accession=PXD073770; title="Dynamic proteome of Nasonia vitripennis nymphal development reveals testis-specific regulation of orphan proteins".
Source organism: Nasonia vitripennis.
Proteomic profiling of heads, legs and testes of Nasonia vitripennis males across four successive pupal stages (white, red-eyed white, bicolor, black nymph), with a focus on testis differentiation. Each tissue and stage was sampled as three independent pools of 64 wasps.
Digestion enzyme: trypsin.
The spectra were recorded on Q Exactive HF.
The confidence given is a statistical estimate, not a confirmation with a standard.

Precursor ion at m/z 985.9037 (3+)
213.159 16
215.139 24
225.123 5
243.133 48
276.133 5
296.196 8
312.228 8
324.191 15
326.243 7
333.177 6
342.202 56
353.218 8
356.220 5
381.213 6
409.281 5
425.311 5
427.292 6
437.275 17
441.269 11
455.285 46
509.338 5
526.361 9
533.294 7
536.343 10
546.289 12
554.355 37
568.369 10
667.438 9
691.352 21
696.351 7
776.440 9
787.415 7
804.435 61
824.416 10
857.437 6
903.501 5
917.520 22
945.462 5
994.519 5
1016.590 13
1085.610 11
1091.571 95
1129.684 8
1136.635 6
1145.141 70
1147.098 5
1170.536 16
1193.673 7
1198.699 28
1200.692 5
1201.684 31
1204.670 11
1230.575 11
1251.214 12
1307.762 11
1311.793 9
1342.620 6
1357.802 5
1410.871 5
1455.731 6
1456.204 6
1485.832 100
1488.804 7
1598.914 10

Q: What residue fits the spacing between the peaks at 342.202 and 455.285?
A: Gap 113.083: leucine or isoleucine (L/I), residue mass 113.084.

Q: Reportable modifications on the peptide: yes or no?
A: Modifications to report: none.

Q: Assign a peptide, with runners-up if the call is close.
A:
#1 ELVLVLPGALTNHIPALIPGIQYSLGEK	99%

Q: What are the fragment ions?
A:
m/z 213.159: internal LV
m/z 215.139: a2
m/z 225.123: b2-H2O
m/z 243.133: b2
m/z 312.228: internal VLV
m/z 324.191: b3-H2O
m/z 326.243: internal LVL
m/z 333.177: y3
m/z 342.202: b3
m/z 425.311: internal LVLV
m/z 427.292: a4
m/z 437.275: b4-H2O
m/z 455.285: b4
m/z 526.361: a5
m/z 533.294: y5
m/z 536.343: b5-H2O
m/z 546.289: y10++
m/z 554.355: b5
m/z 667.438: b6
m/z 696.351: y6
m/z 824.416: y7
m/z 994.519: y9
m/z 1091.571: y10
m/z 1136.635: y22-NH3++
m/z 1145.141: y22++
m/z 1201.684: y23++
m/z 1204.670: y11
m/z 1251.214: y24++
m/z 1307.762: y25++
m/z 1357.802: b13
m/z 1485.832: y14
m/z 1598.914: y15

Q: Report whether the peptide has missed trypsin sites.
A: There are none.